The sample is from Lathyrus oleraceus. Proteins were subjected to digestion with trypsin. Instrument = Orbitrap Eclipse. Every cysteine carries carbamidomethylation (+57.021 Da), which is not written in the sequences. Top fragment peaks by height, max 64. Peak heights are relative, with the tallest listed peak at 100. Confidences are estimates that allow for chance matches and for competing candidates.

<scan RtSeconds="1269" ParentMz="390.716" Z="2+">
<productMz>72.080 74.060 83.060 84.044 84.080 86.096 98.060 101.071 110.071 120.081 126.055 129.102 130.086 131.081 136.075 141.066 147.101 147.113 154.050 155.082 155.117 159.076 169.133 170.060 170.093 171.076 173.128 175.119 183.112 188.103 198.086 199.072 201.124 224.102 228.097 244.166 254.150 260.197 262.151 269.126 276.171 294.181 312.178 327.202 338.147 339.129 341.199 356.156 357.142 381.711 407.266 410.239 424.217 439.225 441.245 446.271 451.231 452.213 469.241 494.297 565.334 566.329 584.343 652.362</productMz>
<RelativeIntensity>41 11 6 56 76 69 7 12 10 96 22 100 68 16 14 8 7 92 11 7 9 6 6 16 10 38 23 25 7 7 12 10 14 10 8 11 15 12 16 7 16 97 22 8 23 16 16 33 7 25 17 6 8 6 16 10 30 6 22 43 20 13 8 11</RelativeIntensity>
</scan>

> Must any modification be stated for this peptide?
No, none.

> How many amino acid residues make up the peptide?
The peptide has 7 residues.

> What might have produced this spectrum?
- QSASIFK (prob. 99%)

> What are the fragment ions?
84.044 is Imm-Q-NH3 | 84.080 is Imm-K-NH3 | 86.096 is Imm-L/I | 101.071 is a1+ | 120.081 is Imm-F | 129.102 is y1-H2O+ | 130.086 is y1-NH3+ | 131.081 is internal SA-CO | 141.066 is internal SA-H2O | 147.113 is y1+ | 159.076 is internal SA | 173.128 is internal SI-CO | 183.112 is internal SI-H2O | 188.103 is a2+ | 198.086 is b2-H2O+ | 199.072 is b2-NH3+ | 201.124 is internal SI | 269.126 is b3-H2O+ | 276.171 is y2-H2O+ | 294.181 is y2+ | 356.156 is b4-H2O+ | 357.142 is b4-NH3+ | 381.711 is precursor-H2O++ | 407.266 is y3+ | 469.241 is b5-H2O+ | 494.297 is y4+ | 565.334 is y5+ | 652.362 is y6+

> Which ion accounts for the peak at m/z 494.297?
The peak at m/z 494.297 is assigned to y4+, which represents the last 4 residues (SIFK), charge 1+.